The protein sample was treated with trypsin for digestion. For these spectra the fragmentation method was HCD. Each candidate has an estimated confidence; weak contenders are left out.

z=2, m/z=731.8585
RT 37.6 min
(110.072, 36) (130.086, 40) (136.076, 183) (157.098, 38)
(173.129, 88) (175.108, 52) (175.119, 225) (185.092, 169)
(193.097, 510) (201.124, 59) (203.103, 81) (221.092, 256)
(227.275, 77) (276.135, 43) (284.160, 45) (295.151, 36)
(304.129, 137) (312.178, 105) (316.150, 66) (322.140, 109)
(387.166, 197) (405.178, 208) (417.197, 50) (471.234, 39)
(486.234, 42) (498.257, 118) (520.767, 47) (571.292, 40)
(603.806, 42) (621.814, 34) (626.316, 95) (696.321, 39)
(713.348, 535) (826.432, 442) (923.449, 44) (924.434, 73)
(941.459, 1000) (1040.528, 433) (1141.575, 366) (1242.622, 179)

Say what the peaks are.
175.119 = y1 +R | 312.178 = y2 +H | 498.257 = y3 +W | 626.316 = y4 +Q | 713.348 = y5 +S | 826.432 = y6 +I | 941.459 = y7 +D | 471.234 = y7^2 | 1040.528 = y8 +V | 520.767 = y8^2 | 1141.575 = y9 +T | 571.292 = y9^2 | 1242.622 = y10 +T | 621.814 = y10^2 | 221.092 = b2 +GY | 322.140 = b3 +T | 295.151 = y2-NH3 | 696.321 = y5-NH3 | 923.449 = y7-H2O | 924.434 = y7-NH3 | 304.129 = b3-H2O | 405.178 = b4-H2O | 193.097 = a2 | 173.129 = int(TV-CO) | 175.108 = int(TT-CO) | 185.092 = int(TT-H2O) | 201.124 = int(TV) | 203.103 = int(TT) | 316.150 = int(TVD) | 417.197 = int(TTVD) | 110.072 = immonium H | 136.076 = immonium Y

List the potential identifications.
GYTTVDISQWHR
Match confidence: 0.99